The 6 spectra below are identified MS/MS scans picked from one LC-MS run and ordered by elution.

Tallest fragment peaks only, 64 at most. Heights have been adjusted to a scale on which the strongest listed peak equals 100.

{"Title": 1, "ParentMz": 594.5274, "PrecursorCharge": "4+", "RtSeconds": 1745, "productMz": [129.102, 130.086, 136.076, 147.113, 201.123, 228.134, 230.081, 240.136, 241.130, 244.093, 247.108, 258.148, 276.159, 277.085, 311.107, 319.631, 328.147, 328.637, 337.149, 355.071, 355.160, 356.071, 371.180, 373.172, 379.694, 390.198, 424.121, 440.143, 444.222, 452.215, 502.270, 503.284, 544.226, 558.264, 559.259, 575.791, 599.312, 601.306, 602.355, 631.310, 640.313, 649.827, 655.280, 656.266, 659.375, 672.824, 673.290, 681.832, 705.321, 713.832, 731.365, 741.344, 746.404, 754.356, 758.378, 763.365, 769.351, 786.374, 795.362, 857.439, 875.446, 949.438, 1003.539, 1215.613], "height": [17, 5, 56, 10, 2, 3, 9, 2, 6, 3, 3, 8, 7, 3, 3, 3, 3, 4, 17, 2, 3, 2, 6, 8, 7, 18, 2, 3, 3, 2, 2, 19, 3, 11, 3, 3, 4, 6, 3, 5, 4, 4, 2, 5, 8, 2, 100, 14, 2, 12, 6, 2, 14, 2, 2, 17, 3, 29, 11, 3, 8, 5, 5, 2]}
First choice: TREGNDLYM(+15.99)EM(+15.99)KESGVINEK (prob. 0.99)
Theoretical neutral mass: 2374.0781 Da | Measured neutral mass: 2374.080 Da
Assigned peaks: 147.113 y1, 276.159 y2, 390.198 y3, 503.284 y4, 602.355 y5, 659.375 y6, 746.404 y7, 875.446 y8, 1003.539 y9, 502.270 y9^2+, 575.791 y10^2+, 640.313 y11^2+, 713.832 y12^2+, 795.362 y13^2+, 444.222 b4, 558.264 b5, 673.290 b6, 337.149 b6^2+, 786.374 b7, 949.438 b8, 129.102 y1-18, 130.086 y1-17, 258.148 y2-18, 373.172 y3-17, 857.439 y8-18, 631.310 y11-18^2+, 681.832 y12-64^2+, 705.321 y12-17^2+, 763.365 y13-64^2+, 241.130 b2-17, 655.280 b6-18, 656.266 b6-17, 328.147 b6-18^2+, 328.637 b6-17^2+, 769.351 b7-17, 758.378 a7, 228.134 int. IN, 244.093 int. NE, 277.085 int. M(+15.99)E, 311.107 int. YM(+15.99), 424.121 int. M(+15.99)EM(+15.99), 136.076 Y immonium

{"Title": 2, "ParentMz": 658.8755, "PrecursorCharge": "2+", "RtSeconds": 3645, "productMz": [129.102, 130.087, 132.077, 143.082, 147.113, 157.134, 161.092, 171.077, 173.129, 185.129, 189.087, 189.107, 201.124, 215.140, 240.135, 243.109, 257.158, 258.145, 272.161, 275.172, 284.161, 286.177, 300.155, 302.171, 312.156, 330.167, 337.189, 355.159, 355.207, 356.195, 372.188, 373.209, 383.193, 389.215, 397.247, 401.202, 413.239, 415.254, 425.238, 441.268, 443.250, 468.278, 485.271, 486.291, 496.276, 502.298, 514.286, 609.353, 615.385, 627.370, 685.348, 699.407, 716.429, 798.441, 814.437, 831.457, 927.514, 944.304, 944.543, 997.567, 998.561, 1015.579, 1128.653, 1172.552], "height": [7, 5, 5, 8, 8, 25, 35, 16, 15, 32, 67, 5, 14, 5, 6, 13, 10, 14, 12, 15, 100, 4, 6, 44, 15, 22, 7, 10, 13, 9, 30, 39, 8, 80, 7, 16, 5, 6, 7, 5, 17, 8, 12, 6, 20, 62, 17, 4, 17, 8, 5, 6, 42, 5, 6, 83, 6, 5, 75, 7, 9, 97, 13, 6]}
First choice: TSIALDTIINQK (prob. 0.99)
Theoretical neutral mass: 1315.7347 Da | Measured neutral mass: 1315.736 Da
Assigned peaks: 147.113 y1, 275.172 y2, 389.215 y3, 502.298 y4, 615.385 y5, 716.429 y6, 831.457 y7, 944.543 y8, 1015.579 y9, 1128.653 y10, 189.087 b2, 302.171 b3, 373.209 b4, 486.291 b5, 129.102 y1-18, 130.087 y1-17, 257.158 y2-18, 258.145 y2-17, 372.188 y3-17, 485.271 y4-17, 699.407 y6-17, 814.437 y7-17, 927.514 y8-17, 997.567 y9-18, 998.561 y9-17, 171.077 b2-18, 284.161 b3-18, 468.278 b5-18, 161.092 a2, 157.134 int. IA-28, 173.129 int. SI-28, 185.129 int. IA, 201.124 int. SI, 215.140 int. TI, 243.109 int. NQ, 272.161 int. SIA, 300.155 int. ALD, 312.156 int. LDT-18, 330.167 int. LDT, 356.195 int. INQ, 401.202 int. ALDT, 413.239 int. IALD, 443.250 int. LDTI

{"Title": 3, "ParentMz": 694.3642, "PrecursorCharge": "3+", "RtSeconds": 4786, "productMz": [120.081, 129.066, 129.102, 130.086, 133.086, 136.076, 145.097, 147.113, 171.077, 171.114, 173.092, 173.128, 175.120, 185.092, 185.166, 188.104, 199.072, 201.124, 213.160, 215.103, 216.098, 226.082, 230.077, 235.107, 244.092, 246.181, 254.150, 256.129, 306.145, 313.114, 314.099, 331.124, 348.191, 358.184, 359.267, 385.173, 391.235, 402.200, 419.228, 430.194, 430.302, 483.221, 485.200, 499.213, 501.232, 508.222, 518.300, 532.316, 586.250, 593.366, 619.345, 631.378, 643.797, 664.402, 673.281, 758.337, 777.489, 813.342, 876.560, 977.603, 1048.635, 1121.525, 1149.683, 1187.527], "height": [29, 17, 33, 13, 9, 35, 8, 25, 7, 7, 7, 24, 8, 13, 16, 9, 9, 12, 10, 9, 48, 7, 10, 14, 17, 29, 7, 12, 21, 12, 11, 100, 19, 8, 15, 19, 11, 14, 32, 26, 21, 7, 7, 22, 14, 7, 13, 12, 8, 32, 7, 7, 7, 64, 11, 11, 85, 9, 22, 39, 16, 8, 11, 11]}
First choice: TNDVAGDGTTTATVLAYAIVK (prob. 0.99)
Theoretical neutral mass: 2080.0688 Da | Measured neutral mass: 2080.071 Da
Assigned peaks: 147.113 y1, 246.181 y2, 359.267 y3, 430.302 y4, 593.366 y5, 664.402 y6, 777.489 y7, 876.560 y8, 977.603 y9, 1048.635 y10, 1149.683 y11, 216.098 b2, 331.124 b3, 430.194 b4, 501.232 b5, 673.281 b7, 129.102 y1-18, 130.086 y1-17, 199.072 b2-17, 313.114 b3-18, 314.099 b3-17, 483.221 b5-18, 813.342 b9-18, 1187.527 b13-18, 188.104 a2, 402.200 a4, 129.066 int. AG, 145.097 int. TA-28, 171.114 int. VA, 173.092 int. TA, 173.128 int. TV-28, 185.166 int. VL-28, 201.124 int. TV, 213.160 int. VL, 215.103 int. DV, 230.077 int. ND, 235.107 int. AY, 244.092 int. AGD, 306.145 int. AYA, 348.191 int. LAY, 419.228 int. LAYA, 136.076 Y immonium

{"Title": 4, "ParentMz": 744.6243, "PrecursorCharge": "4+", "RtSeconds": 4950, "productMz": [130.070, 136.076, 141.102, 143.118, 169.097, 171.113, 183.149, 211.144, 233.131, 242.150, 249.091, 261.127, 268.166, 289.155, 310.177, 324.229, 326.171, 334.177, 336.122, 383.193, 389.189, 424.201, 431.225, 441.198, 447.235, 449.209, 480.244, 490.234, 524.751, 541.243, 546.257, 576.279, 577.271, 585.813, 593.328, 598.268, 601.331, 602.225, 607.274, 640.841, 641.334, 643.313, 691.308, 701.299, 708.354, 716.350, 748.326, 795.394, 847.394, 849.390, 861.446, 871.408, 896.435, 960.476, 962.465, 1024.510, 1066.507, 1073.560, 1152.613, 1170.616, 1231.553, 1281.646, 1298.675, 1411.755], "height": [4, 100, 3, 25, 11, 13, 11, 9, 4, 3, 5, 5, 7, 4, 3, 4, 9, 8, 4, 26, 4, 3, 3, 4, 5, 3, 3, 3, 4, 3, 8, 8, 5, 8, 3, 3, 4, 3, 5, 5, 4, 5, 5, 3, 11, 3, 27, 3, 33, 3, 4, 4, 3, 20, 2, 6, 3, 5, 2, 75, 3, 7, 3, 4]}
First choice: GIYPAVDPLDSTSTM(+15.99)LQPLIVGDEHYK (prob. 0.98)
Theoretical neutral mass: 2974.4634 Da | Measured neutral mass: 2974.468 Da
Assigned peaks: 310.177 y2, 447.235 y3, 576.279 y4, 691.308 y5, 748.326 y6, 847.394 y7, 424.201 y7^2+, 960.476 y8, 1073.560 y9, 1170.616 y10, 585.813 y10^2+, 1298.675 y11, 1411.755 y12, 171.113 b2, 334.177 b3, 431.225 b4, 601.331 b6, 1152.613 y10-18, 1281.646 y11-17, 640.841 y11-18^2+, 641.334 y11-17^2+, 795.394 b8-18, 143.118 a2, 141.102 int. PA-28, 169.097 int. PA, 183.149 int. PL-28, 211.144 int. PL, 233.131 int. M(+15.99)L-28, 242.150 int. LQ, 249.091 int. TM(+15.99), 261.127 int. M(+15.99)L, 268.166 int. PAV, 324.229 int. PLI, 326.171 int. DPL, 336.122 int. STM(+15.99), 383.193 int. PAVD, 441.198 int. DPLD, 449.209 int. STM(+15.99)L, 480.244 int. PAVDP, 490.234 int. TM(+15.99)LQ, 593.328 int. PAVDPL, 136.076 Y immonium

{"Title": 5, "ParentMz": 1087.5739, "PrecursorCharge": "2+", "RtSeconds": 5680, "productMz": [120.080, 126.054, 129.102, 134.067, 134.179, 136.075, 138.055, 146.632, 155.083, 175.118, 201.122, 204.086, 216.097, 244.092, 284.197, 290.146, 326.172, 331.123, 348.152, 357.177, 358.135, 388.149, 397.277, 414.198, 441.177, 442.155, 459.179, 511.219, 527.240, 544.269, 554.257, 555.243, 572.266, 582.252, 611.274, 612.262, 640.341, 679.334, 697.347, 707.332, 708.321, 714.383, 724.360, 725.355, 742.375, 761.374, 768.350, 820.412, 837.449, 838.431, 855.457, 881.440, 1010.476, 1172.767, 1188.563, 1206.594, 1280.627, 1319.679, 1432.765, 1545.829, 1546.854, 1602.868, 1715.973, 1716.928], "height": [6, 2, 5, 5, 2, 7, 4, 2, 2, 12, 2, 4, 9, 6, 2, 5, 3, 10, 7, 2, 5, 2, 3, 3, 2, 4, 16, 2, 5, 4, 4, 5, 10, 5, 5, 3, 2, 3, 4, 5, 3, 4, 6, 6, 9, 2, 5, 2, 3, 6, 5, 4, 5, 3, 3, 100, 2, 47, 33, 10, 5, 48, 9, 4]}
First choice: TNDQIGLIIPVEISVYEDR (prob. 0.99)
Theoretical neutral mass: 2173.1267 Da | Measured neutral mass: 2173.133 Da
Assigned peaks: 175.118 y1, 290.146 y2, 582.252 y4, 768.350 y6, 881.440 y7, 1010.476 y8, 1206.594 y10, 1319.679 y11, 1432.765 y12, 1545.829 y13, 1602.868 y14, 1715.973 y15, 216.097 b2, 331.123 b3, 459.179 b4, 572.266 b5, 742.375 b7, 855.457 b8, 441.177 b4-18, 442.155 b4-17, 554.257 b5-18, 555.243 b5-17, 611.274 b6-18, 612.262 b6-17, 724.360 b7-18, 725.355 b7-17, 837.449 b8-18, 838.431 b8-17, 544.269 a5, 201.122 int. IS, 244.092 int. DQ, 284.197 int. IGL, 326.172 int. PVE, 357.177 int. DQI, 358.135 int. NDQ, 397.277 int. IGLI, 414.198 int. DQIG, 136.075 Y immonium

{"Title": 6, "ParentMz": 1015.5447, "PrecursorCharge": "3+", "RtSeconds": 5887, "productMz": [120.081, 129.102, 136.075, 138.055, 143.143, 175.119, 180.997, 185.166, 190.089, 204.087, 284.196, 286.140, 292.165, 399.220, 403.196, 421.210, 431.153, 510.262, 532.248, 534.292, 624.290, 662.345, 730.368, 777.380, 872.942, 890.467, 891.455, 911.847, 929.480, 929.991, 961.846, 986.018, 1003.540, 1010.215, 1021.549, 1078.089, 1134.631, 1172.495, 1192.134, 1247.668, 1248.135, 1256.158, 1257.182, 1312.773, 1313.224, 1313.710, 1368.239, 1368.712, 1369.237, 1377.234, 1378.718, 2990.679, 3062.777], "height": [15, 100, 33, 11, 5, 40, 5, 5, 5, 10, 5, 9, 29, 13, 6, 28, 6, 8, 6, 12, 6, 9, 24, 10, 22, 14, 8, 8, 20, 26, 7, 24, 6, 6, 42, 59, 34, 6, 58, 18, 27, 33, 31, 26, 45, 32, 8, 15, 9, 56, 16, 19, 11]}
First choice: YKELQDIIAILGIDELSEEDRLVVDR (prob. 0.90)
Theoretical neutral mass: 3043.6077 Da | Measured neutral mass: 3043.612 Da
Assigned peaks: 175.119 y1, 730.368 y12^2+, 872.942 y15^2+, 929.480 y16^2+, 986.018 y17^2+, 1021.549 y18^2+, 1078.089 y19^2+, 1134.631 y20^2+, 1192.134 y21^2+, 1256.158 y22^2+, 1377.234 y24^2+, 292.165 b2, 421.210 b3, 534.292 b4, 662.345 b5, 777.380 b6, 890.467 b7, 1003.540 b8, 1247.668 y22-17^2+, 1368.239 y24-18^2+, 1368.712 y24-17^2+, 403.196 b3-18, 1369.237 b24-18^2+, 284.196 int. ILG, 286.140 int. GID, 136.075 Y immonium

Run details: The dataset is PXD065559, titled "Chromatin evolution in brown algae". The study surveys histone post-translational modifications across brown algae and an outgroup to trace chromatin evolution. Histones from fertile gametophytes of several species were profiled by mass spectrometry to identify modifications, alongside ChIP-seq and RNA-seq. Experimental condition: organism: Undaria pinnatifida; medium: Provasoli enriched seawater; extract: acid-extracted histones, in-gel trypsin digest; method: Orbitrap Astral, data-dependent acquisition. Proteins were digested with trypsin. Fragmentation was done with HCD.